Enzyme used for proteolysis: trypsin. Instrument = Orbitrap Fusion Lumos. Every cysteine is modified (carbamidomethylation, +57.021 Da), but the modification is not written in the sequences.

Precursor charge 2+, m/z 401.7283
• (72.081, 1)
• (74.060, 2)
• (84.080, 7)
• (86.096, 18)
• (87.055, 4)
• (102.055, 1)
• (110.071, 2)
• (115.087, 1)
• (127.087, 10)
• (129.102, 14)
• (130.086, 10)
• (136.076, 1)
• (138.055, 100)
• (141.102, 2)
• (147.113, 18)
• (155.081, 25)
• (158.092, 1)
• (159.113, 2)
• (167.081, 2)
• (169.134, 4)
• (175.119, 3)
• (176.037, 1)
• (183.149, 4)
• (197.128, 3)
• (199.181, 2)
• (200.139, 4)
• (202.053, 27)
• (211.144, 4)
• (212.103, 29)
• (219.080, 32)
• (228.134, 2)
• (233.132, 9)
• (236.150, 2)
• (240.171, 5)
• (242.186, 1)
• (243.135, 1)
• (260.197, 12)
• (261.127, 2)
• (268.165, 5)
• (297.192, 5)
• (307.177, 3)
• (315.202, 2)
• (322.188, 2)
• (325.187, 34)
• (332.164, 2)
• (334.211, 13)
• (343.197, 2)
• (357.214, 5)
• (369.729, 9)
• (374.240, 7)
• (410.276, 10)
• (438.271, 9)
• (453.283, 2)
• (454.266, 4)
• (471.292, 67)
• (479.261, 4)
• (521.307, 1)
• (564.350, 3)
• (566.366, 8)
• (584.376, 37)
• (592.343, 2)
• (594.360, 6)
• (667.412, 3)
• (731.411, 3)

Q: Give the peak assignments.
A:
* 84.080 = imm K-NH3
* 86.096 = imm L/I
* 87.055 = imm N
* 129.102 = y1-H2O
* 130.086 = y1-NH3
* 147.113 = y1
* 155.081 = b2-CH4SO
* 219.080 = b2
* 236.150 = y4²⁺
* 242.186 = y2-H2O
* 260.197 = y2
* 268.165 = b3-CH4SO
* 325.187 = LPN internal
* 332.164 = b3
* 357.214 = y3-NH3
* 369.729 = parent-CH4SO²⁺
* 374.240 = y3
* 438.271 = LPNI internal
* 453.283 = y4-H2O
* 454.266 = y4-NH3
* 471.292 = y4
* 479.261 = b5-CH4SO
* 584.376 = y5
* 592.343 = b6-CH4SO
* 667.412 = y6-CH4SO
* 731.411 = y6

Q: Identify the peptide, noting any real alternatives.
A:
1) AM[+15.9949]LPNIK (prob. 0.99)

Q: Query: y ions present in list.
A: y1, y2, y3, y4, y5 and y6.

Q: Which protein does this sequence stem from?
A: Peptidyl-prolyl cis-trans isomerase (CTM46_01590, A0A2D3LI26), residues 121 to 127 (shared; other genes: 11).

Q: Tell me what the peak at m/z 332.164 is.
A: mz=332.164; ion=b3; description=the first 3 residues (AML), charge 1+

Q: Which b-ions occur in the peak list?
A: b2 and b3.